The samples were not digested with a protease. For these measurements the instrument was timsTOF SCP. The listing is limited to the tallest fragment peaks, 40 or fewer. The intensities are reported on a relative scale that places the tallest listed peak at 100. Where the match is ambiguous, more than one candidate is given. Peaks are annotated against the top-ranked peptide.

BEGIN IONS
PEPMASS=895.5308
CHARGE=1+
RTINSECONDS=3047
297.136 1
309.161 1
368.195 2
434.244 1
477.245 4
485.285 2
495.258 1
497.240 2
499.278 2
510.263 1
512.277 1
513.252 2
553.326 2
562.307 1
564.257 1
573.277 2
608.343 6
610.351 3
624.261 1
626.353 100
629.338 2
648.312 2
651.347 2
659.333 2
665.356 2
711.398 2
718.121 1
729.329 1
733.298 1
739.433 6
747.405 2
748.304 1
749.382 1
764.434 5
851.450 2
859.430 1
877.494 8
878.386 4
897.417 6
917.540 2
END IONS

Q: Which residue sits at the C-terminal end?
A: Leucine or isoleucine, symbol L/I.

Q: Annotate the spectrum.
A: 626.353 (y6), 739.433 (y7), 665.356 (b7), 764.434 (b8), 512.277 (y5-17), 608.343 (y6-18), 648.312 (b7-17), 747.405 (b8-17), 877.494 (p-18), 309.161 (int. PPN), 495.258 (int. PPNSV)

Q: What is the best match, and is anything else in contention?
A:
1. GVIPPNSVL, secure

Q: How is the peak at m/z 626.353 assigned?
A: The peak at m/z 626.353 comes from y6, that is, the last 6 residues (PPNSVL), charge 1+.

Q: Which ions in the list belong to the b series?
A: b7 and b8.